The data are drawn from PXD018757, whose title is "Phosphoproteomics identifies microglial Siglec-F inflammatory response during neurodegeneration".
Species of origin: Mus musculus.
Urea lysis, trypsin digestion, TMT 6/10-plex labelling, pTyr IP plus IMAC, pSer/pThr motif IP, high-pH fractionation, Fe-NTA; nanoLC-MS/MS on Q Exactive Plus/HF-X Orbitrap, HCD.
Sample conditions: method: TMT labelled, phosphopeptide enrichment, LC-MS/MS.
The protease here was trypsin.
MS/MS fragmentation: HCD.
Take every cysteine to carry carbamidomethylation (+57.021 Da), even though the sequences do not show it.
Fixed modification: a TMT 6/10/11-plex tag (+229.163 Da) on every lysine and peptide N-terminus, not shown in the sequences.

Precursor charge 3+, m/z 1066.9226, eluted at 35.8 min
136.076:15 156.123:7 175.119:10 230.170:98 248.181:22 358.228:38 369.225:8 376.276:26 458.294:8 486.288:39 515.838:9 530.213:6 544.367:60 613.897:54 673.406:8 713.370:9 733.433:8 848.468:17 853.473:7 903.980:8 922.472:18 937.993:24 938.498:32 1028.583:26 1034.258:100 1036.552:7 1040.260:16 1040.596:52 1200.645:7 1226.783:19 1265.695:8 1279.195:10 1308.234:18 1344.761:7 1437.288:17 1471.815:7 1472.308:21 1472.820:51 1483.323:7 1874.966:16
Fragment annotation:
  376.276 y1
  544.367 y3
  673.406 y4
  515.838 y5^2
  1226.783 y7
  613.897 y7^2
  358.228 b1
  486.288 b2
  1308.234 y19-H3PO4^2
  1874.966 b14-H3PO4
  937.993 b14-H3PO4^2
  1279.195 b18-H3PO4^2
  458.294 a2
  1034.258 precursor-H3PO4^3
  136.076 imm. Y
  230.170 whole tag
  938.498 b14-H3PO4^2 13C
Best hit: QQPYQMRPSLYALS[Phospho]PVKEPAK 0.85 or QQPYQMRPS[Phospho]LYALSPVKEPAK 0.05
Mods: phosphorylation on S14
Theoretical neutral mass: 3197.7281 Da
Precursor mass error: +5.6 ppm
Source protein: Synaptopodin (Synpo, Q8CC35)
Observed mass: 3197.746 Da